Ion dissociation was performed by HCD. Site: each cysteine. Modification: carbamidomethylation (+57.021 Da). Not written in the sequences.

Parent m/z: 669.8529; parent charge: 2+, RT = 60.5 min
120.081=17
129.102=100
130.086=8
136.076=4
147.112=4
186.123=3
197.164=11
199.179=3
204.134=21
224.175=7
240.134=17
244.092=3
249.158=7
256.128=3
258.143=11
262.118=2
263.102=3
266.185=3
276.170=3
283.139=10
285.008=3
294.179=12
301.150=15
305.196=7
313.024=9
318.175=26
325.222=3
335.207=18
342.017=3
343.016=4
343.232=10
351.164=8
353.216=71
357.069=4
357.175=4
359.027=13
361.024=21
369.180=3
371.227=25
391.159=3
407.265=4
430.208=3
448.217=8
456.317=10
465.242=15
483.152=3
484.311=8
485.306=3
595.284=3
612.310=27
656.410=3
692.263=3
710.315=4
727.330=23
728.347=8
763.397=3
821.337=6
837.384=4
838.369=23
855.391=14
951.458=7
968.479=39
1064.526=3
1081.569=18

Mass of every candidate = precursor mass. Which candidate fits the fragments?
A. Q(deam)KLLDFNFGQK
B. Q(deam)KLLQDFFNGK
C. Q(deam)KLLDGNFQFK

Q(deam)KLLQDFFNGK, choice B. Series b and y, matched ions: 8 for A, 12 for B and 8 for C.

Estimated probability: 99%
Fragment annotation: imm F 120.081 | y1-18 129.102 | y1-17 130.086 | y1 147.112 | y2-18 186.123 | y2 204.134 | b2-18 240.134 | internal QD 244.092 | b2 258.143 | internal FN 262.118 | internal DF 263.102 | y3-17 301.150 | y3 318.175 | a3 343.232 | b3-18 353.216 | internal LQD 357.175 | b3 371.227 | internal QDF 391.159 | y4-17 448.217 | a4 456.317 | y4 465.242 | b4 484.311 | y5-17 595.284 | y5 612.310 | y6-17 710.315 | y6 727.330 | y7-18 837.384 | y7-17 838.369 | y7 855.391 | y8-17 951.458 | y8 968.479 | y9-17 1064.526 | y9 1081.569